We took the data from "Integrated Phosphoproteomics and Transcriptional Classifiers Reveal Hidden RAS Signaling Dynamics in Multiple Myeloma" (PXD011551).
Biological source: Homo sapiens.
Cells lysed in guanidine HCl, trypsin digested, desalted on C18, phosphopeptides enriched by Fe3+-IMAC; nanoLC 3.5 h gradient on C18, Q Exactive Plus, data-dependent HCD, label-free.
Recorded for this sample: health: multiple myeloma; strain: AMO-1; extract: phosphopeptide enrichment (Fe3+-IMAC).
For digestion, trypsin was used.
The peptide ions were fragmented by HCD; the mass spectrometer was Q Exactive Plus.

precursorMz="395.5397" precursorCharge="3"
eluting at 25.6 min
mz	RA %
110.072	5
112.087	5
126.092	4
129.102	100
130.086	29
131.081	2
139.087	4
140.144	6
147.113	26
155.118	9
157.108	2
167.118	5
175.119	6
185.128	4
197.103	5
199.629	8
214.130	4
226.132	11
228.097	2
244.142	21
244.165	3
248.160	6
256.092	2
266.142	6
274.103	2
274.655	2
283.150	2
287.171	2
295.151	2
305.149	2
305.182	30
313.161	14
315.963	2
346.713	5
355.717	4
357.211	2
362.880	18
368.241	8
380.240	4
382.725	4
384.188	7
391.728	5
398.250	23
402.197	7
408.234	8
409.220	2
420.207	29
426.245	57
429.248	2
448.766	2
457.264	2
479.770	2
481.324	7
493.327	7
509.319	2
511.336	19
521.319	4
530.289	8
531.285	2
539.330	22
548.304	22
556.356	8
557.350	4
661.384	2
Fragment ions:
R-NH3 immonium: 112.087
y(1)-H2O: 129.102
y(1)-NH3: 130.086
y(1): 147.113
b(2)-H2O: 226.132
b(2): 244.142
y(2): 248.160
internal-DGT-H2O: 256.092
y(5)-NH3++: 266.142
internal-DGT: 274.103
y(5)++: 274.655
y(3)-H2O: 287.171
y(3): 305.182
b(3)-H3PO4: 313.161
internal-IKD: 357.211
precursor-H3PO4+++: 362.880
b(7)-H3PO4++: 391.728
y(4)-H2O: 402.197
y(4): 420.207
b(4)-H3PO4: 426.245
y(5)-H2O: 530.289
b(5)-H3PO4: 539.330
y(5): 548.304
y(6): 661.384
Ranking:
#1 RSS[+79.9663]IIKDGTK | 0.70
#2 RS[+79.9663]SIIKDGTK | 0.25
Positional isomers that this scan does not fully resolve.
Species: Homo sapiens | Neutral mass: 1183.597 Da